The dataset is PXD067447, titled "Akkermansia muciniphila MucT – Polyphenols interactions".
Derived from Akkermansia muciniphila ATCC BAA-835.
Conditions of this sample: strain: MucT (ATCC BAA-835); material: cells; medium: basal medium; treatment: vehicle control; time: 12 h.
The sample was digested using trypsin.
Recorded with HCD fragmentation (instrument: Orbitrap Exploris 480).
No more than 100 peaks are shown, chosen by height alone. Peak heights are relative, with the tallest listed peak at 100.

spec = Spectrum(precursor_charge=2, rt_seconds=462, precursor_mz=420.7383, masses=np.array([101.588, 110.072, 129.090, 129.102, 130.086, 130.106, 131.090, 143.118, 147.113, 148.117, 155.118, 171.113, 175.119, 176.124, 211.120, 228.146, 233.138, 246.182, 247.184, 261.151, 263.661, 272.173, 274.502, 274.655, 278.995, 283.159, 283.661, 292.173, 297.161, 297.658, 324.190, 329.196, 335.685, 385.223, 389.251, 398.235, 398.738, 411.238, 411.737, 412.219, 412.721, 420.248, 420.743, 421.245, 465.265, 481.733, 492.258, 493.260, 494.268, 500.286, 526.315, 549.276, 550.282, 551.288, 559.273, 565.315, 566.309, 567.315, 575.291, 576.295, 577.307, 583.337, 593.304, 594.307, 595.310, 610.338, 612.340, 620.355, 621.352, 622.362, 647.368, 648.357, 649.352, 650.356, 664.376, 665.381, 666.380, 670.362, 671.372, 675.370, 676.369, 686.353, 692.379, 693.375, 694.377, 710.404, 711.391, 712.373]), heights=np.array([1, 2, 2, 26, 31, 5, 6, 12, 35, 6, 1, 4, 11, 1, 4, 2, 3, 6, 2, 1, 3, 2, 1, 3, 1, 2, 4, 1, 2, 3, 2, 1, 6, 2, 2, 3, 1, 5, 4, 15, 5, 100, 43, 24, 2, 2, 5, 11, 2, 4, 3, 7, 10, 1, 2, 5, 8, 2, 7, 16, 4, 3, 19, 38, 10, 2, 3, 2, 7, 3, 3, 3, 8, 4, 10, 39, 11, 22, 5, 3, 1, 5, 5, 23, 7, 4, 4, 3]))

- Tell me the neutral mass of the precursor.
  839.462 Da, found by subtracting 1.00728 from the m/z and multiplying the difference by 2.

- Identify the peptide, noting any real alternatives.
  - AVSGHLTR, probability 99%

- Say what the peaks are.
  110.072 immonium H
143.118 a2
171.113 b2
175.119 y1
176.124 y1 13C
263.661 y4(2+)
283.159 b6(2+)
283.661 y5-17(2+)
292.173 y5(2+)
297.161 b4-18
335.685 y6(2+)
385.223 y7(2+)
389.251 y3
412.219 precursor-17(2+)
412.721 precursor-17(2+) 13C
420.743 precursor(2+)
421.245 precursor(2+) 13C
526.315 y4
565.315 b6
566.309 y5-17
567.315 y5-17 13C
583.337 y5
648.357 b7-18
670.362 y6
671.372 y6 13C
Likely co-fragmented peptide: ARTYTVK, charge 2, m/z 419.74; its peaks: y1 147.113, b2 228.146, y2 246.182, b3 329.196, b4 492.258, b5 593.304, b6 692.379